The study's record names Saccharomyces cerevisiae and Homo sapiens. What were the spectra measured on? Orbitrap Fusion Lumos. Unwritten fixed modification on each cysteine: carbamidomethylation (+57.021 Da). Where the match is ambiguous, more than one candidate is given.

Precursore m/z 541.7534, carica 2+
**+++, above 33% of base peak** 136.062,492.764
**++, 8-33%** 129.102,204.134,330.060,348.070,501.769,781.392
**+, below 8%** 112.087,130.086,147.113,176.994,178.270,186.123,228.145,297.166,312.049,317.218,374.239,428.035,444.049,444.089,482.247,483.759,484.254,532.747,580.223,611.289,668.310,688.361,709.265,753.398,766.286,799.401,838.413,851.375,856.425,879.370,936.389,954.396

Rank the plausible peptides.
RAS[+79.9663]ANEGLGK
Chance of being right: 99%
Other candidates: nothing close

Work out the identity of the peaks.
R-17 immonium (112.087), y(1)-18 (129.102), y(1)-17 (130.086), y(1) (147.113), y(2)-18 (186.123), y(2) (204.134), b(2) (228.145), b(3)-98 (297.166), y(3) (317.218), y(4) (374.239), b(5)-98 (482.247), precursor-98(2+) (492.764), precursor-18(2+) (532.747), b(5) (580.223), b(6)-98 (611.289), b(7)-98 (668.310), y(7) (688.361), b(6) (709.265), b(7) (766.286), b(8)-98 (781.392), b(9)-98 (838.413), a(8) (851.375), b(8) (879.370), b(9) (936.389)

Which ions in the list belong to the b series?
b2, b5, b6, b7, b8 and b9.

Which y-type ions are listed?
y1, y2, y3, y4 and y7.